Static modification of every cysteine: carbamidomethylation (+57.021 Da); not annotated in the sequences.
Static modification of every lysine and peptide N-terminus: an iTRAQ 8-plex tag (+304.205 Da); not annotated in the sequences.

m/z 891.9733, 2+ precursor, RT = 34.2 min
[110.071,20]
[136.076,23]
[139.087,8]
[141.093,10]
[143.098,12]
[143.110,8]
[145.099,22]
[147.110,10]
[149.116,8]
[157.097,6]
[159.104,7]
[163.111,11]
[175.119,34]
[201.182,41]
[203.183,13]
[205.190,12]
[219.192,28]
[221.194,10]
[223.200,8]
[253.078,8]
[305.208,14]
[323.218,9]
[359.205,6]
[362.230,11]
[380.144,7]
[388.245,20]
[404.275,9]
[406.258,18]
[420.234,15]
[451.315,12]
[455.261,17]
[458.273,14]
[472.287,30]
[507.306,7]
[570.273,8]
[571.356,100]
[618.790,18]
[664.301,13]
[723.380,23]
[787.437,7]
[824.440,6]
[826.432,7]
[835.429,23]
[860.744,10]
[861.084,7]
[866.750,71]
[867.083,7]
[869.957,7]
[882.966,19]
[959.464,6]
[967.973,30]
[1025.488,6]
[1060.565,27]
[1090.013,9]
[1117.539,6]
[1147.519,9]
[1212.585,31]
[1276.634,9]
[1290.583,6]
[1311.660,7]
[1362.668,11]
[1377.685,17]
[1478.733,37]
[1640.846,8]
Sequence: TTTDSSVTDVPSRL
Posterior probability: 99%
Competing matches: none close
Mods: only the fixed ones
Chemical formula: C67[13C]7H127N20[15N]O29
Mass error: +0.4 ppm
Matched intensity: 31%
Bond coverage: 7 of 13
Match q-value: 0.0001
Source protein: SHSP domain-containing protein (C7M84_019848, A0A3R7NMZ6)
Location: 887-900
Protein's organism: Penaeus vannamei
Observed mass: 1781.932 Da
Labelled peaks: {"406.258": "b1+", "455.261": "y4-NH3+", "472.287": "y4+", "507.306": "b2+", "571.356": "y5+", "723.380": "b4+", "787.437": "y7+", "826.432": "b13++", "882.966": "precursor-H2O++", "1060.565": "y10+", "1212.585": "b9+", "1276.634": "y12+", "1311.660": "b10+", "1377.685": "y13+"}

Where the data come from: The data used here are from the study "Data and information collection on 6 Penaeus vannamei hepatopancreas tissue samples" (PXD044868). Organism(s): Penaeus vannamei. The sample: material: hepatopancreas; treatment: white spot syndrome virus infection; time: 12 h post infection. For digestion, trypsin was used. Tandem mass spectra were obtained on Q Exactive HF.